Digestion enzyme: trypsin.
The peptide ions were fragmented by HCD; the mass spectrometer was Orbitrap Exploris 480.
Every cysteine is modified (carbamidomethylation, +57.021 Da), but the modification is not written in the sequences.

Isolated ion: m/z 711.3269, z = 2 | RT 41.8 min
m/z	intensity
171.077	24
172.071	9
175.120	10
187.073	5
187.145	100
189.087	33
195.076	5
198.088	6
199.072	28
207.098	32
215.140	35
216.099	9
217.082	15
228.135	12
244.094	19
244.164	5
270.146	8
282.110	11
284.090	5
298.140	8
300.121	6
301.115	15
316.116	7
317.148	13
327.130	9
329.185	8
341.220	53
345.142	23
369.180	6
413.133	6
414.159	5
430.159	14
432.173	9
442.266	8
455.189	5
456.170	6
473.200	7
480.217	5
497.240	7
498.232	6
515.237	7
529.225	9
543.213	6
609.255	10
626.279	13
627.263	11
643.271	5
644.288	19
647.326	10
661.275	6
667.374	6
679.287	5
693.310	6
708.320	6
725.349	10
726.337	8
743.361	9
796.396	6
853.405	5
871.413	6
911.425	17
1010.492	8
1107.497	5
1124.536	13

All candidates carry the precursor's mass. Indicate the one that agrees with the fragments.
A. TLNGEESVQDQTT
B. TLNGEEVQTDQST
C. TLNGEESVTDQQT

B - TLNGEEVQTDQST. Matches (b and y ions) = 4 for A, 8 for B and 4 for C.

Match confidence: 0.99
Peak annotations:
207.098 → y2
679.287 → y6
215.140 → b2
329.185 → b3
515.237 → b5
644.288 → b6
743.361 → b7
871.413 → b8
189.087 → y2-H2O
317.148 → y3-H2O
432.173 → y4-H2O
661.275 → y6-H2O
369.180 → b4-NH3
497.240 → b5-H2O
626.279 → b6-H2O
627.263 → b6-NH3
725.349 → b7-H2O
726.337 → b7-NH3
853.405 → b8-H2O
187.145 → a2
172.071 → internal NG
187.073 → internal GE
198.088 → internal QS-H2O
199.072 → internal TD-H2O
216.099 → internal QS
217.082 → internal TD
228.135 → internal LN
244.094 → internal DQ
301.115 → internal NGE
316.116 → internal GEE
327.130 → internal QTD-H2O
345.142 → internal QTD
430.159 → internal NGEE
473.200 → internal QTDQ